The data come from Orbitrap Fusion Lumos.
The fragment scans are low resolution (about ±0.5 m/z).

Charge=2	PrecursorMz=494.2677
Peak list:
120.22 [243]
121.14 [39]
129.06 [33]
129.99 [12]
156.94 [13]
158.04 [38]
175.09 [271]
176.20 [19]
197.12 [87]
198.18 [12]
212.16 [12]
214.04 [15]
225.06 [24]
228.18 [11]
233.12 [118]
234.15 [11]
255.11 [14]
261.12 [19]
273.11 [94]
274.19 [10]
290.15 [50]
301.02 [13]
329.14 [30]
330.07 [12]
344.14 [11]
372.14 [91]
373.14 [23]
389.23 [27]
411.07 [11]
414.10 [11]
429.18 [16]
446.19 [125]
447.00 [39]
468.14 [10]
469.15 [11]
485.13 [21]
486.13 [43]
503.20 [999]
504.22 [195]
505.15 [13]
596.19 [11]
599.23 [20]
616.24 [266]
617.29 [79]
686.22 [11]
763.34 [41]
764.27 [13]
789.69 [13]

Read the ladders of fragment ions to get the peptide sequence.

In neutral form, the 2+ precursor at m/z 494.2677 has a mass of 986.521 Da.

y ions read from the C-terminal end; the starting point is water plus a proton (19.018):
y1 175.09: +156.07 = R
y2 290.15: +115.06 = D
y3 389.23: +99.08 = V
y4 446.19: +56.96 = G
y5 503.20: +57.01 = G
y6 616.24: +113.04 = L/I
y7 763.34: +147.10 = F
Whole peptide (MH+) minus the last y ion: 224.19 = a gap, perhaps H + S

b-ion series, N-terminus onward, starting at 1.007 (a proton):
b2 225.06: +224.05 = a gap, perhaps H + S
b3 372.14: +147.08 = F

These steps get as far as (224.05 Da)FLGGVDR, leaving the gaps open. Read L as L or I.

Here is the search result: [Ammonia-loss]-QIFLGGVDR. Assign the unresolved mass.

224.05: [Ammonia-loss]-QI, 224.116 by calculation
Total: 986.519 Da calculated, 986.521 Da from the precursor.

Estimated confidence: secure, 99%
Marked peaks:
175.09  y(1) +R
290.15  y(2) +D
389.23  y(3) +V
446.19  y(4) +G
503.20  y(5) +G
616.24  y(6) +L
763.34  y(7) +F
225.06  b(2) +[Ammonia-loss]-QI
372.14  b(3) +F
158.04  y(1)-NH3
273.11  y(2)-NH3
486.13  y(5)-NH3
197.12  a(2)
120.22  F immonium
373.14  b(3) isotope
447.00  y(4) isotope
504.22  y(5) isotope
617.29  y(6) isotope
764.27  y(7) isotope